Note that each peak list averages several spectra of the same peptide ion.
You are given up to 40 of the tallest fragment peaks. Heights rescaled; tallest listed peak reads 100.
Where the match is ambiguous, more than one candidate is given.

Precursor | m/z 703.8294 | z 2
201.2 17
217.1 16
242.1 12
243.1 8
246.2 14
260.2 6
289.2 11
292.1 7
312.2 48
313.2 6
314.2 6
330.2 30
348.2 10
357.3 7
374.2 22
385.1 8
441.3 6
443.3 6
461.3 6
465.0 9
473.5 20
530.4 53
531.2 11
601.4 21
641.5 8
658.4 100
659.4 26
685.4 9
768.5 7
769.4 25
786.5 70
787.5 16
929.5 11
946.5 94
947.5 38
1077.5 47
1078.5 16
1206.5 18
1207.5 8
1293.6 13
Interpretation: LSEMC(cam)QGAGVQAR
Confidence: 0.99
Modifications: carbamidomethylation on C5 | Formula: C55H95N19O20S2 | Monoisotopic mass: 1405.6442 Da | Intensity explained: 86% | From protein: Selenide, water dikinase (selD, P16456) | Residues: 237-249
Marked peaks: 201.2 b2; 246.2 y2; 312.2 b3-H2O; 330.2 b3; 357.3 y3-NH3; 374.2 y3; 443.3 b4-H2O; 461.3 b4; 473.5 y4 or y9^2+; 530.4 y5; 531.2 y5 isotope; 601.4 y6; 658.4 y7; 659.4 y7 isotope; 768.5 y8-H2O; 769.4 y8-NH3; 786.5 y8; 787.5 y8 isotope; 929.5 y9-NH3; 946.5 y9; 947.5 y9 isotope; 1077.5 y10; 1078.5 y10 isotope; 1206.5 y11; 1207.5 y11 isotope; 1293.6 y12

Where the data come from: Taxon: Escherichia coli. Peptides were fragmented with HCD. The fragment scans are low resolution (about ±0.5 m/z).